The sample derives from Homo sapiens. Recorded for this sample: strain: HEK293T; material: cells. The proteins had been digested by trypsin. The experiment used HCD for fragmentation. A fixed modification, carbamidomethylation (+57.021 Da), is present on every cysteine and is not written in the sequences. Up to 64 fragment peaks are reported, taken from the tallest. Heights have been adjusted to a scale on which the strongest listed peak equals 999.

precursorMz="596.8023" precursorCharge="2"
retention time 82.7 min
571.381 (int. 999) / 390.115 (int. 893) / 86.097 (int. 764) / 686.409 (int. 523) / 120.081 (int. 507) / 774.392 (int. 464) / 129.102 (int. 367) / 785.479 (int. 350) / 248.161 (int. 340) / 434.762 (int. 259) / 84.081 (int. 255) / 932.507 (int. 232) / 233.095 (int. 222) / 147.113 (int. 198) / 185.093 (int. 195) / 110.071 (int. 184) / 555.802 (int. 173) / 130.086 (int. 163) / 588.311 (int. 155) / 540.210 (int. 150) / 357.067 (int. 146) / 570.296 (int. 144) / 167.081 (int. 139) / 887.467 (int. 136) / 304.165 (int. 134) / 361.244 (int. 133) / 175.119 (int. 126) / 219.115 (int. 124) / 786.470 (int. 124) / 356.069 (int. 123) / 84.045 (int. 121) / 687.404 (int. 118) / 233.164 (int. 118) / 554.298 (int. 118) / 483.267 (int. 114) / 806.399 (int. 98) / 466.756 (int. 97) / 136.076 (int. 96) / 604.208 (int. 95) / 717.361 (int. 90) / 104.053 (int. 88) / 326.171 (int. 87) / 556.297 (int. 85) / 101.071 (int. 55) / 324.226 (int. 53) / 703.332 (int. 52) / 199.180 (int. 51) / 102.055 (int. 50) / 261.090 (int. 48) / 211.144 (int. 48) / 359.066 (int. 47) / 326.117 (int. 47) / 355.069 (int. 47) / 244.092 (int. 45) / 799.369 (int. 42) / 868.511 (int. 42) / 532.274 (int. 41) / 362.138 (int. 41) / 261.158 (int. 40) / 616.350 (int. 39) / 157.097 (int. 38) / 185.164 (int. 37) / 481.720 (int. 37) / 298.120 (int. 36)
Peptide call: EMM[Oxidation]VDPLLTK [99%]
Calculated mass: 1191.5879 Da; Precursor mass error: +1.8 ppm; Explained intensity: 59%; Protein match: Probable ATP-dependent RNA helicase DHX35 (DHX35, Q9H5Z1); Location: 160-169; Protein's organism: Homo sapiens
Identified fragments:
84.05 Imm-E-18
84.08 Imm-K-17
86.10 Imm-L/I
102.06 a1
104.05 Imm-M
129.10 y1-18
130.09 y1-17
147.11 y1
211.14 internal PL
233.10 a2
248.16 y2
261.09 b2
324.23 internal PLL
326.17 internal DPL
361.24 y3
362.14 internal M[Oxidation]VD
390.12 b3-18
434.76 y8-64^2+
466.76 y8^2+
532.27 y9^2+
571.38 y5
604.21 b5-18
686.41 y6
785.48 y7
868.51 y8-64
932.51 y8